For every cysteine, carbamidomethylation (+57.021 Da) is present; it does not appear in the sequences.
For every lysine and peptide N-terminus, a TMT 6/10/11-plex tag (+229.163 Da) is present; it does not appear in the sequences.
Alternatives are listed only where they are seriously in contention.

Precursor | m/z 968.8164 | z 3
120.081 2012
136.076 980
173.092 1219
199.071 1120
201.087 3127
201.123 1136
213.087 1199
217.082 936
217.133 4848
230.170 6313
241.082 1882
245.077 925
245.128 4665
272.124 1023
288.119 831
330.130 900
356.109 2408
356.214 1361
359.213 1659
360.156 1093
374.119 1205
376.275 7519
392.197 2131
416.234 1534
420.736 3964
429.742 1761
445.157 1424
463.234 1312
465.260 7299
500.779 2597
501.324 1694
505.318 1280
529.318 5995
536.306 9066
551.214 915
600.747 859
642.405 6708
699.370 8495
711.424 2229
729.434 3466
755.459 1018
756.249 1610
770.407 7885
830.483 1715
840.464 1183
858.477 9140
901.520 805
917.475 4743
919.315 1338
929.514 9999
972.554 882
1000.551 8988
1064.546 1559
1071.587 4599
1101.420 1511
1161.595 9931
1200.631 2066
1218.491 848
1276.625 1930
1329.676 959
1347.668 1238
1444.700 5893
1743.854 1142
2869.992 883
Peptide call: EGLLSEAAAEEDIADPFFAYCK, very strong, 99%
Mods: only the fixed ones
Theoretical neutral mass: 2903.4305 Da
Error: -1.1 ppm
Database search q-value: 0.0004
Species: Homo sapiens
Labelled peaks: 120.081 -> imm. F; 136.076 -> imm. Y; 173.092 -> int. EA-CO; 199.071 -> int. SE-H2O; 201.087 -> int. EA; 201.123 -> int. LS; 213.087 -> int. DP; 217.082 -> int. SE; 217.133 -> int. PF-CO; 230.170 -> cleaved tag; 245.077 -> int. ED; 245.128 -> int. PF; 272.124 -> int. EAA; 288.119 -> int. SEA; 330.130 -> int. AEE; 356.109 -> int. EED-H2O; 359.213 -> b1; 360.156 -> int. DPF; 374.119 -> int. EED; 376.275 -> y1; 392.197 -> int. PFF; 416.234 -> b2; 445.157 -> int. AEED; 463.234 -> int. PFFA; 501.324 -> a3; 529.318 -> b3; 536.306 -> y2; 642.405 -> b4; 699.370 -> y3; 711.424 -> b5-H2O; 729.434 -> b5; 770.407 -> y4; 830.483 -> a6; 840.464 -> b6-H2O; 858.477 -> b6; 901.520 -> a7; 917.475 -> y5; 929.514 -> b7; 972.554 -> a8; 1000.551 -> b8; 1064.546 -> y6; 1071.587 -> b9; 1161.595 -> y7; 1200.631 -> b10; 1276.625 -> y8; 1329.676 -> b11; 1347.668 -> y9; 1444.700 -> b12; 1743.854 -> b15

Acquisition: Taxonomy: Homo sapiens. Sample conditions: material: lung tissue; clinical group: never-smoker lung adenocarcinoma without EGFR or ALK alteration; extract: tryptic peptides, high-pH reversed-phase fraction, global proteome; fraction: 2. Digest: trypsin. Setup: Q Exactive, HCD.